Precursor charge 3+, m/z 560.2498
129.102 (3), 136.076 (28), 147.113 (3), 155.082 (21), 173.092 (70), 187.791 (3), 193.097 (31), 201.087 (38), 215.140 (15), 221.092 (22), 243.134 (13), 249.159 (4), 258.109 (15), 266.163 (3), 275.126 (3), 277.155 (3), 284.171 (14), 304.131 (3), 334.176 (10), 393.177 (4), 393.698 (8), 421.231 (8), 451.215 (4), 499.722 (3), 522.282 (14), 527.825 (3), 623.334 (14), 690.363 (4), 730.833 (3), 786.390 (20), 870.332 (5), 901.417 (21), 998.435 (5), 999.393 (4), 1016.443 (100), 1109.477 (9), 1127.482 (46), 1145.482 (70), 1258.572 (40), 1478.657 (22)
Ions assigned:
m/z 147.11: y_1
m/z 284.17: y_2
m/z 421.23: y_3
m/z 522.28: y_4
m/z 786.39: y_6
m/z 393.70: y_6(2+)
m/z 901.42: y_7
m/z 451.22: y_7(2+)
m/z 1016.44: y_8
m/z 1145.48: y_9
m/z 1258.57: y_10
m/z 1478.66: y_12
m/z 201.09: b_2
m/z 258.11: b_3
m/z 129.10: y_1-H2O
m/z 266.16: y_2-H2O
m/z 998.44: y_8-H2O
m/z 499.72: y_8-H2O(2+)
m/z 1127.48: y_9-H2O
m/z 730.83: y_12-H2O(2+)
m/z 173.09: a_2
m/z 193.10: GY-CO internal
m/z 215.14: LE-CO internal
m/z 221.09: GY internal
m/z 243.13: LE internal
m/z 249.16: YL-CO internal
m/z 275.13: HH internal
m/z 277.16: YL internal
m/z 334.18: GYL internal
m/z 136.08: imm. Y
Peptide call: AEGYLEN[Deamidated]DYTTHHK
How sure: secure
Molecular formula: C73H103N19O27
Precursor error: +0.3 ppm
Intensity explained: 90%
Backbone bonds with an ion: 11 of 13

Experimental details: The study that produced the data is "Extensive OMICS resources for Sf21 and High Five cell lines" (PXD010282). Species listed for the study: Spodoptera frugiperda and Trichoplusia ni. Conditions of this sample: strain: High Five; material: cells; extract: tryptic peptides, high pH reversed-phase prefractionated; method: MaxQuant Andromeda peak list, HCD FTMS. Enzyme used for proteolysis: trypsin. The peak lists were processed by MaxQuant, which moves fragments of known charge to their 1+ m/z.